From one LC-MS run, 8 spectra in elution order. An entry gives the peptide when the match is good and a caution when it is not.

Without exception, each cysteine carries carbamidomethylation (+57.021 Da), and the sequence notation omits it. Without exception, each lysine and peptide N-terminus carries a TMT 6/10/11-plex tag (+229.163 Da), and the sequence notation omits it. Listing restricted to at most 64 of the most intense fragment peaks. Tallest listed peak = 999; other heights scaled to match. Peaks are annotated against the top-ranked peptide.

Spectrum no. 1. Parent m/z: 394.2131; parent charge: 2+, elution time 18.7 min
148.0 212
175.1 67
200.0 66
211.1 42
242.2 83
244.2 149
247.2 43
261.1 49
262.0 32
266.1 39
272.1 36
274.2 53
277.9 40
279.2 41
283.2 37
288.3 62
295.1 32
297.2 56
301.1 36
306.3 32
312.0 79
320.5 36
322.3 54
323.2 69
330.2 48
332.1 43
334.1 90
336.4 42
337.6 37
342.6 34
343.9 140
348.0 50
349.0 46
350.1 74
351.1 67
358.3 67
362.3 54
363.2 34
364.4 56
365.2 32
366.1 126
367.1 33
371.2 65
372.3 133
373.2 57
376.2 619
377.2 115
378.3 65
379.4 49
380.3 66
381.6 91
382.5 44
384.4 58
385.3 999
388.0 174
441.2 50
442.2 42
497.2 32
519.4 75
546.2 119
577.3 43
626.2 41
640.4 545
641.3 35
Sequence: no reliable match

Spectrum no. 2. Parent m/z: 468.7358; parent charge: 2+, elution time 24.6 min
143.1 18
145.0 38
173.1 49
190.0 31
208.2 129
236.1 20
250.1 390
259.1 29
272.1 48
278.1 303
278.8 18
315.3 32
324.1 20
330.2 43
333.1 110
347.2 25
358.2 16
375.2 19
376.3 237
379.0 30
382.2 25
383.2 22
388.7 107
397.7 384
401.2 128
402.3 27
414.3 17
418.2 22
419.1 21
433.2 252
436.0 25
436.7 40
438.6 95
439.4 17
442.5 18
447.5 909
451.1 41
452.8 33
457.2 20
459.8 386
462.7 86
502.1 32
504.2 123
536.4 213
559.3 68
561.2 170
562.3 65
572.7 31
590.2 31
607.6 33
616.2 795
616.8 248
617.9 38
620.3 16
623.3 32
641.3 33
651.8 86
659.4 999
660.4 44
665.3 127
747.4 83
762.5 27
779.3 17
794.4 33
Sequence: unidentified

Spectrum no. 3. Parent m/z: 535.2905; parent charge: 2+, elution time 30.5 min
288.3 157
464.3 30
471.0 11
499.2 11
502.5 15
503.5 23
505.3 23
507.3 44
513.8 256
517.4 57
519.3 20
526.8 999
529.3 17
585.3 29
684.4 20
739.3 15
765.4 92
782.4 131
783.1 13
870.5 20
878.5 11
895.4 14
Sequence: none found

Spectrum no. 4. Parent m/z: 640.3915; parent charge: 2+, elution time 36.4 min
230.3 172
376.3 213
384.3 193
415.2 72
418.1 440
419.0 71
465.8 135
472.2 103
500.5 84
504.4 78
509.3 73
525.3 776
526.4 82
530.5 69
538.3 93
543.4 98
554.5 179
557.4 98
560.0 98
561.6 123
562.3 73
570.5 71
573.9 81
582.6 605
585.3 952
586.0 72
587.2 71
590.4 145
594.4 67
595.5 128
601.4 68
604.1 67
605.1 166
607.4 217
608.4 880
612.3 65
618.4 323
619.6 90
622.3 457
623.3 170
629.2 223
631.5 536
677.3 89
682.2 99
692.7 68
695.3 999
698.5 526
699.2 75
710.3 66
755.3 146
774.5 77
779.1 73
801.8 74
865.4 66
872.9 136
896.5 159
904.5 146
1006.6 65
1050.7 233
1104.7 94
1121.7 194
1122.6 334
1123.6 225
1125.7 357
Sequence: not identified

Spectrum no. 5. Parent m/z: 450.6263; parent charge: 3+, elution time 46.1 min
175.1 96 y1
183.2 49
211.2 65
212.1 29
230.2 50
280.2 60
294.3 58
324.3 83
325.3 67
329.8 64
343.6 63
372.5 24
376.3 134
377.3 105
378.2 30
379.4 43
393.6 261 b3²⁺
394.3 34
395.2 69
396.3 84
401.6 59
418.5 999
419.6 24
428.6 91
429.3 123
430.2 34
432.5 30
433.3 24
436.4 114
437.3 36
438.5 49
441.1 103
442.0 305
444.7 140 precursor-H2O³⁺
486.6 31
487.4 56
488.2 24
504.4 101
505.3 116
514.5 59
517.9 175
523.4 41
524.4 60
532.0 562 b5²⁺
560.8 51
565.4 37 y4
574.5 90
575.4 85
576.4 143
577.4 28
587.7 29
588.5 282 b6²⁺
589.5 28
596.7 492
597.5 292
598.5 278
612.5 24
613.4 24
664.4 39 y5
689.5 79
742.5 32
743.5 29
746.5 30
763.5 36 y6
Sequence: KVVNYIR
Confidence: possible, 45%
Could also be: KVVQVYR - unlikely, 10%
More than one peptide fits the precursor and some of the fragments.

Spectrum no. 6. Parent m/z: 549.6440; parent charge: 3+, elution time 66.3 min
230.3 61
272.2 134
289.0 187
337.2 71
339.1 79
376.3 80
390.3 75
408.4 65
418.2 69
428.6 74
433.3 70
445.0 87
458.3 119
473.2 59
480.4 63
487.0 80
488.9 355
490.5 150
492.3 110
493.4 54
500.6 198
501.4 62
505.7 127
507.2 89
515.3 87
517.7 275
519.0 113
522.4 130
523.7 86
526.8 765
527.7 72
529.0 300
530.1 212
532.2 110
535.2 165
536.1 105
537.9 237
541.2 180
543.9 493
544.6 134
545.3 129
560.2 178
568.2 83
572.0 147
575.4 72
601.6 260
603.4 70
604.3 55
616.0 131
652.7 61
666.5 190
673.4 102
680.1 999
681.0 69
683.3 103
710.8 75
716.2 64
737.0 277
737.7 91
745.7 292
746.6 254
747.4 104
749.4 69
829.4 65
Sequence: unassigned

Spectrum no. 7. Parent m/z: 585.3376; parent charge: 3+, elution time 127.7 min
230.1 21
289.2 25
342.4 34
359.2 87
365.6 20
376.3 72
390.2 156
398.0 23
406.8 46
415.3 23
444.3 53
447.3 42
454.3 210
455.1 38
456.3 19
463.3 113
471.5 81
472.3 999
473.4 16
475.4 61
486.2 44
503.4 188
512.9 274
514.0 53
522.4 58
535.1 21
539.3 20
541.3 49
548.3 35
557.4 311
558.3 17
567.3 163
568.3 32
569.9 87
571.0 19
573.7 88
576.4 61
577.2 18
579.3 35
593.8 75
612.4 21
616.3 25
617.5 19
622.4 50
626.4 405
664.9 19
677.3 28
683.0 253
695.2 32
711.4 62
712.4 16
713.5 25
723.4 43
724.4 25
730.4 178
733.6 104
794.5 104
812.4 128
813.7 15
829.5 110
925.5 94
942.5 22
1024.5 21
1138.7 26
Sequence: unassigned

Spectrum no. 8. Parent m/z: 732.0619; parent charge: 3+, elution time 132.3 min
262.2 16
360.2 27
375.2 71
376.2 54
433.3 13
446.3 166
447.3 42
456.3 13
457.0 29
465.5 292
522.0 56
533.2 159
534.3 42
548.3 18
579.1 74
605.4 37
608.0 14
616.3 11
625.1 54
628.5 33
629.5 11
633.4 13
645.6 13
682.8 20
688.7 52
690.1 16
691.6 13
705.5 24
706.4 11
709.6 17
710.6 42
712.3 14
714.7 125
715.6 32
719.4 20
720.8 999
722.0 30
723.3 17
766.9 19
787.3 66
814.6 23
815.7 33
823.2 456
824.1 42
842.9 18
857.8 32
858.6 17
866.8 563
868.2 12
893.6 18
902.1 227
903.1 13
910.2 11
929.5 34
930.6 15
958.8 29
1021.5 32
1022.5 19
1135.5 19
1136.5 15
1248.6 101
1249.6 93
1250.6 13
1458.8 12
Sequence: none found

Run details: The origin of the sample is Homo sapiens. The protein sample was treated with trypsin for digestion. Run on Orbitrap Fusion Lumos, fragmented with CID. Low-resolution MS/MS; allow 0.5 m/z on fragment masses.